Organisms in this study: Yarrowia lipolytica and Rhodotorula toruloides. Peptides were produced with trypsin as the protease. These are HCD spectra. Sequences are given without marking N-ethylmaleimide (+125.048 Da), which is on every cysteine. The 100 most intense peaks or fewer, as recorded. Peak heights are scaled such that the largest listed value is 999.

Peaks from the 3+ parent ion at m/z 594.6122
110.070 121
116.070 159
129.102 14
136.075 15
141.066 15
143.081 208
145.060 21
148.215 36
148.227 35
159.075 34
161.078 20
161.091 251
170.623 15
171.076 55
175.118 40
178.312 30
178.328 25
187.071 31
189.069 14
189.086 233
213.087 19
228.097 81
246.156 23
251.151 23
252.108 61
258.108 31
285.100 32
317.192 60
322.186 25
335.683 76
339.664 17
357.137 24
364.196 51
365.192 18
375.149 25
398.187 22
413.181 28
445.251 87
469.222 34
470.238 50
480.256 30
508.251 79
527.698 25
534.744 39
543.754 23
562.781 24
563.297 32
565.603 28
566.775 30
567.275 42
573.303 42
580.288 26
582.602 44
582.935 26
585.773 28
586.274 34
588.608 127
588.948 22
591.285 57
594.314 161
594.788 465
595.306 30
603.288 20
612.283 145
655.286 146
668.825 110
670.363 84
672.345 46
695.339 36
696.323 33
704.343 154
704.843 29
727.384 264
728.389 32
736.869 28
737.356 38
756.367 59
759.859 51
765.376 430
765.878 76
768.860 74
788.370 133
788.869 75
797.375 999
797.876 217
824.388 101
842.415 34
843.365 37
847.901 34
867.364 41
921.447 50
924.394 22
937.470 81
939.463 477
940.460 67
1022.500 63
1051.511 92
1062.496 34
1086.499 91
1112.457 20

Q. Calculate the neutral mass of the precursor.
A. M = (m/z − 1.00728) × 3 = 1780.815 Da.

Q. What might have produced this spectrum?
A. STGEALHM[+15.9949]PDGPQQAAR 0.99

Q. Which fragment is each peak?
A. 175.118 y1, 246.156 y2, 317.192 y3, 445.251 y4, 573.303 y5, 670.363 y6, 335.683 y6++, 727.384 y7, 364.196 y7++, 842.415 y8, 939.463 y9, 470.238 y9++, 1086.499 y10, 543.754 y10++, 612.283 y11++, 668.825 y12++, 704.343 y13++, 768.860 y14++, 797.375 y15++, 847.901 y16++, 565.603 y16+++, 189.086 b2, 375.149 b4, 696.323 b7, 843.365 b8, 1112.457 b11, 824.388 y8-H2O, 921.447 y9-H2O, 1022.500 y10-CH4SO, 534.744 y10-H2O++, 672.345 y13-CH4SO++, 695.339 y13-H2O++, 736.869 y14-CH4SO++, 759.859 y14-H2O++, 765.376 y15-CH4SO++, 788.370 y15-H2O++, 171.076 b2-H2O, 228.097 b3-H2O, 357.137 b4-H2O, 339.664 b7-H2O++, 413.181 b8-H2O++, 161.091 a2, 588.608 parent-H2O+++, 141.066 int(TG-H2O), 143.081 int(AA), 159.075 int(TG), 187.071 int(GE), 213.087 int(PD), 251.151 int(LH), 258.108 int(GEA), 285.100 int(HM[+15.9949]), 322.186 int(ALH), 398.187 int(LHM[+15.9949]), 469.222 int(ALHM[+15.9949]), 110.070 H immonium, 588.948 parent-H2O+++ iso1, 704.843 y13++ iso1, 728.389 y7 iso1, 765.878 y15-CH4SO++ iso1, 788.869 y15-H2O++ iso1, 797.876 y15++ iso1, 940.460 y9 iso1